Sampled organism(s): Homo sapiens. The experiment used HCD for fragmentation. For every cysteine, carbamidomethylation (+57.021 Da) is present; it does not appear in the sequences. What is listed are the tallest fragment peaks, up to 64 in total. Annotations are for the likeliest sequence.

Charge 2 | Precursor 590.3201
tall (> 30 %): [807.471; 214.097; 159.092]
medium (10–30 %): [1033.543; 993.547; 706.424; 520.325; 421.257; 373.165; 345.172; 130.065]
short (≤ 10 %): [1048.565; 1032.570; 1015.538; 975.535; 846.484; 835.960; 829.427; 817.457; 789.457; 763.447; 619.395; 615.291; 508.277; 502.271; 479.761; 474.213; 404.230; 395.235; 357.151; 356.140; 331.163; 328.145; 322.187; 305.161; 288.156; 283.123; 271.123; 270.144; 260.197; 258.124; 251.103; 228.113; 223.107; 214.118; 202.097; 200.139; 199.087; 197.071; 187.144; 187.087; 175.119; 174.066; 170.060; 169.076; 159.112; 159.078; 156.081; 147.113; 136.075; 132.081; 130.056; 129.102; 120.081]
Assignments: 175.119: y1 +R; 322.187: y2 +F; 421.257: y3 +V; 520.325: y4 +V; 619.395: y5 +V; 706.424: y6 +S; 807.471: y7 +T; 993.547: y8 +W; 373.165: b2 +WW; 474.213: b3 +T; 305.161: y2-NH3; 404.230: y3-NH3; 789.457: y7-H2O; 395.235: y7-H2O++; 975.535: y8-H2O; 345.172: a2; 270.144: int. TSV-H2O; 288.156: int. TSV; 120.081: F immonium; 159.092: W immonium
ID: WWTSVVVFR
Chance of being right: 99%
Molecular formula: C59H82N14O12
Calculated mass: 1178.6237 Da
Precursor error: +1.7 ppm
Intensity explained: 61%
Bonds covered: 8 of 8
Neutral mass: 1178.626 Da
Order taken from the database: none